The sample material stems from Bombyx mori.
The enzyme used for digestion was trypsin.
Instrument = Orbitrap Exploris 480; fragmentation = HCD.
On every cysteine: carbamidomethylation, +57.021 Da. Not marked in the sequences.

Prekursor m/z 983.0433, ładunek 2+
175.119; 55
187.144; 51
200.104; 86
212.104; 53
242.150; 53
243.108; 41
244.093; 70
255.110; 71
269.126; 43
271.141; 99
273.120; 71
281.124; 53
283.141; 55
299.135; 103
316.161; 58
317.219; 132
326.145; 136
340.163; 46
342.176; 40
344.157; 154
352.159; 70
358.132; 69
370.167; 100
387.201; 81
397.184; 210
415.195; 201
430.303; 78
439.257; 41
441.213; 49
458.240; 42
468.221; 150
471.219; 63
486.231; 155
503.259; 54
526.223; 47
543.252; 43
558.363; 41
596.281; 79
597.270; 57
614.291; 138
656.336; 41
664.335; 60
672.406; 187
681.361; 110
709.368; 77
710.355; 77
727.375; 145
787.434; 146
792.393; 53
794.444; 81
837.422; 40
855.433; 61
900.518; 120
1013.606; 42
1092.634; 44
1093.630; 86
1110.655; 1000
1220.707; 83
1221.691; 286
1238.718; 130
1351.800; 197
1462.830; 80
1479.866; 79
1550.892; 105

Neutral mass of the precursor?
The neutral mass is 1964.072 Da, from (m/z − 1.00728) × 2.

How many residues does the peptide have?
Number of residues: 20.

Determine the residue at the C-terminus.
Lysine, i.e. K.

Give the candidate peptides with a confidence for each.
AGGSAAAQLQPLLDNQIGLK, probability 99%

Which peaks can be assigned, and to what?
y3 (317.219) | y4 (430.303) | y5 (558.363) | y6 (672.406) | y7 (787.434) | y8 (900.518) | y9 (1013.606) | y10 (1110.655) | y11 (1238.718) | y12 (1351.800) | y13 (1479.866) | y14 (1550.892) | b4 (273.120) | b5 (344.157) | b6 (415.195) | b7 (486.231) | b8 (614.291) | b9 (727.375) | b10 (855.433) | y10-NH3 (1093.630) | y11-H2O (1220.707) | y11-NH3 (1221.691) | y13-NH3 (1462.830) | b4-H2O (255.110) | b5-H2O (326.145) | b6-H2O (397.184) | b7-H2O (468.221) | b8-H2O (596.281) | b8-NH3 (597.270) | b9-H2O (709.368) | b9-NH3 (710.355) | b10-H2O (837.422) | a5 (316.161) | a6 (387.201) | a7 (458.240) | internal AQ (200.104) | internal QL (242.150) | internal NQ (243.108) | internal AAQ (271.141) | internal AAAQ (342.176) | internal PLLD (439.257) | internal LDNQ (471.219) | internal PLLDNQ (681.361)